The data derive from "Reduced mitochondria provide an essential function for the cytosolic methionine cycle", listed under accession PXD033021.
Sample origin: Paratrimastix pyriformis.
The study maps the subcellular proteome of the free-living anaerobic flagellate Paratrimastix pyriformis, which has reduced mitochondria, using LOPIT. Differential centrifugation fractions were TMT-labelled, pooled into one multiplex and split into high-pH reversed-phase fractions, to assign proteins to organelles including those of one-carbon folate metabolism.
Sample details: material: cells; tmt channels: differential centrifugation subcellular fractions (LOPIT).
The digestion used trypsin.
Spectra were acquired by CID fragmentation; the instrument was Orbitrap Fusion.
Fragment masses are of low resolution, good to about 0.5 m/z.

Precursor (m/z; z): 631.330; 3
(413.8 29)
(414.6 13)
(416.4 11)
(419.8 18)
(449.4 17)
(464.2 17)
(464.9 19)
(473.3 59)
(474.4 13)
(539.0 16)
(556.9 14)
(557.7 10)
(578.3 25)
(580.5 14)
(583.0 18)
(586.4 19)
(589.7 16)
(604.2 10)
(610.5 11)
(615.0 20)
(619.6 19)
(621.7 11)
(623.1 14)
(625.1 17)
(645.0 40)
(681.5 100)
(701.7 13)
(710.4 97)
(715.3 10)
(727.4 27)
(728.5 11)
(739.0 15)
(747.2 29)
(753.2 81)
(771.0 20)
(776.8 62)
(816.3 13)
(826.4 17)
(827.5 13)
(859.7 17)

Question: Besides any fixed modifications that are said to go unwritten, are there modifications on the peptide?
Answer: Yes. Present: a TMT 6/10/11-plex tag on the N-terminus.

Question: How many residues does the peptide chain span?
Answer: 16 residues in total.

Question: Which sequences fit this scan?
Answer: (tmt)-ANEAATSAMTELGQLR [0.99]

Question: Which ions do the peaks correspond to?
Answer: 416.4: y3; 473.3: y4; 586.4: y5; 715.3: y6; 816.3: y7; 604.2: y11^2+; 539.0: b9^2+; 710.4: b12^2+; 739.0: b13^2+; 859.7: b15^2+; 645.0: b11-H2O^2+

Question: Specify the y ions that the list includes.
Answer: y3, y4, y5, y6, y7 and y11.